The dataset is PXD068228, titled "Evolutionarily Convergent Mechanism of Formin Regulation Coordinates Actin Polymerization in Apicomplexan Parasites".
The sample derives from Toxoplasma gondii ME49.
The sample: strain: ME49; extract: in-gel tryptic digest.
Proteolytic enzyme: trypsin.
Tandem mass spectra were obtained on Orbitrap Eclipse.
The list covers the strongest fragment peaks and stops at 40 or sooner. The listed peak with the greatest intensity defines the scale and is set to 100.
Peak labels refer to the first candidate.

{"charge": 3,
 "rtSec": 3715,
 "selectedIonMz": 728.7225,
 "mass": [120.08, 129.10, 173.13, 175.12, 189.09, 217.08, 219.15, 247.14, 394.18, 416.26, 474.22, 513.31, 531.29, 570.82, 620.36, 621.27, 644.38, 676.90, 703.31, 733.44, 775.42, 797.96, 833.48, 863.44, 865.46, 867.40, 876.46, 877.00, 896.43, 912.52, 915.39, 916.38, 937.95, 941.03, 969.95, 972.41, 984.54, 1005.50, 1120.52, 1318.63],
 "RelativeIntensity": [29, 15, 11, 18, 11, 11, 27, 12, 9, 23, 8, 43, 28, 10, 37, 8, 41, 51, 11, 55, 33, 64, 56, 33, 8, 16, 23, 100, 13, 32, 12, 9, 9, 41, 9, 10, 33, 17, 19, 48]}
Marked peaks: 175.12 [y(1)], 513.31 [y(10)^2], 570.82 [y(11)^2], 620.36 [y(12)^2], 676.90 [y(13)^2], 733.44 [y(14)^2], 797.96 [y(15)^2], 833.48 [y(16)^2], 877.00 [y(17)^2], 912.52 [y(18)^2], 941.03 [y(19)^2], 984.54 [y(20)^2], 217.08 [b(2)], 189.09 [a(2)]
Putative peptide: DTSGASAELIVDTAPK[+42.0470]APAATR
Confidence: more likely than not
Precursor neutral mass: 2183.146 Da